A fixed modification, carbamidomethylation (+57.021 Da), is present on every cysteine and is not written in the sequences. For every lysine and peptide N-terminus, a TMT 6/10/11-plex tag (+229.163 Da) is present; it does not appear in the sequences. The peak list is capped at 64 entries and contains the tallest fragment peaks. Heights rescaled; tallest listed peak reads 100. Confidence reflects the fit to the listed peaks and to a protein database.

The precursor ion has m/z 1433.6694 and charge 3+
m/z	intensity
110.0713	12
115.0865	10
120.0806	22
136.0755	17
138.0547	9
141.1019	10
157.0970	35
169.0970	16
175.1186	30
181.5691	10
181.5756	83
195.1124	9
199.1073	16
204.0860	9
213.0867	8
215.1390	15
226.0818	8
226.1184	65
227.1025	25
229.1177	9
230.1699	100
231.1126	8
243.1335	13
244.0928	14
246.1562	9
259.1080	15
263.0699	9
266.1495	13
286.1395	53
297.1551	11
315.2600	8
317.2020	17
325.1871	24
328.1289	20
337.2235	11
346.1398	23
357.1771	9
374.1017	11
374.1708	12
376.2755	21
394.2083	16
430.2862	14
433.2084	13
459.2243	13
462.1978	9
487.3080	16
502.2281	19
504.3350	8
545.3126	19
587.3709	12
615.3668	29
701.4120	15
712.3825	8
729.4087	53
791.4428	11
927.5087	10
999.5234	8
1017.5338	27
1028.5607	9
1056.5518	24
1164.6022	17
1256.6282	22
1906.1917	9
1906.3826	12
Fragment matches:
y1 +R 175.12
y2 +A 246.16
b1 +S 317.20
b2 +L 430.29
b3 +G 487.31
b4 +Q 615.37
b5 +N 729.41
b7 +PT 927.51
b8 +E 1056.55
b10 +AE 1256.63
b5-17 712.38
a4 587.37
a5 701.41
a8 1028.56
ADG internal 244.09
VDA internal 286.14
LQD internal 357.18
FPE internal 374.17
imm F 120.08
cleaved tag 230.17
Ranked matches:
1) SLGQNPTEAELQDMINEVDADGNGTIDFPEFLTMMAR (confidence 0.90)
Elemental formula: C180[13C]4H289N46[15N]O65S3 | Calculated monoisotopic mass: 4298.0020 Da | Precursor mass error: -3.6 ppm | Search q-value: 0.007 | Precursor neutral mass: 4297.986 Da

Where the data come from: The sample was prepared from Mus musculus. The study asks how loss of the kinases NDR1 and NDR2 in neurons affects brain proteostasis, endocytosis and autophagy. Hippocampi from five neuron-specific Ndr1/2 double knockout mice and five control littermates at postnatal day 20 were TMT 10-plex labelled and analysed for total proteome and phosphoproteome. Only two runs are deposited: one high-pH fraction of the total proteome acquired with two fragmentation methods. The sample: strain: C57BL/6J background; material: hippocampus; time: postnatal day 20; extract: total proteome (phospho-enrichment flow-through), high-pH reversed-phase fraction; tmt mix: 5 control and 5 Ndr1/2 double knockout hippocampi; fraction: high-pH fraction 4. Protein digestion was performed with trypsin. How were the spectra acquired? On Orbitrap Eclipse, using HCD.